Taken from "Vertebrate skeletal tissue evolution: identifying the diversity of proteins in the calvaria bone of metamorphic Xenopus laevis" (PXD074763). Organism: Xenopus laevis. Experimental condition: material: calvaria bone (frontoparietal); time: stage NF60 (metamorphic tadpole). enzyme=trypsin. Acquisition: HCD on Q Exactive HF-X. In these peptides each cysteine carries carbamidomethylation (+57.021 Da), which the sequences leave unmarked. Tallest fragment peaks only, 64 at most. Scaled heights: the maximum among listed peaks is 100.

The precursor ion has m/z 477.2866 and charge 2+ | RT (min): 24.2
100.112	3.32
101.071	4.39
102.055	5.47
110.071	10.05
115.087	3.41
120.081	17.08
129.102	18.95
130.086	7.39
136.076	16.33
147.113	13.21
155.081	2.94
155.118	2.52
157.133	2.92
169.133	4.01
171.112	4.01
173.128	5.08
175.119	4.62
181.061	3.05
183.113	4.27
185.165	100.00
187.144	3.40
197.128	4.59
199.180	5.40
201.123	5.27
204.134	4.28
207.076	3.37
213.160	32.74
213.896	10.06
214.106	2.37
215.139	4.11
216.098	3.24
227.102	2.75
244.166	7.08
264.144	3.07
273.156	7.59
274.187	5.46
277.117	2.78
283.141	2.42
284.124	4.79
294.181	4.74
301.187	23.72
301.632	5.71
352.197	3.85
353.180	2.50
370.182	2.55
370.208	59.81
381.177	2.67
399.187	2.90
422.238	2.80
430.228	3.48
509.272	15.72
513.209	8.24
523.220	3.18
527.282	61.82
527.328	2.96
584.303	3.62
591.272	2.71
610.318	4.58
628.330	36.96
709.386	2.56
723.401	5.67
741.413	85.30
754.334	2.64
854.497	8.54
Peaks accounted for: y1 147.11 | y2 244.17 | y3 301.19 | y4 430.23 | y5 527.28 | y5(2+) 264.14 | y6 628.33 | y7 741.41 | y8 854.50 | b2 213.16 | y1-H2O 129.10 | y1-NH3 130.09 | y5-H2O 509.27 | y6-H2O 610.32 | y7-H2O 723.40 | a2 185.17 | int(GP) 155.08 | int(IT-CO) 187.14 | int(IT-H2O) 197.13 | int(IT) 215.14 | int(PE) 227.10 | int(PEG) 284.12 | int(PEGP) 381.18 | immonium E 102.06
Peptide call: VIITPEGPK (0.99)
Mods: none; Formula: C44H76N10O13; Calculated mass: 952.5593 Da; Precursor error: -0.7 ppm; Matched intensity: 65%; Order not fixed by the main ion series: none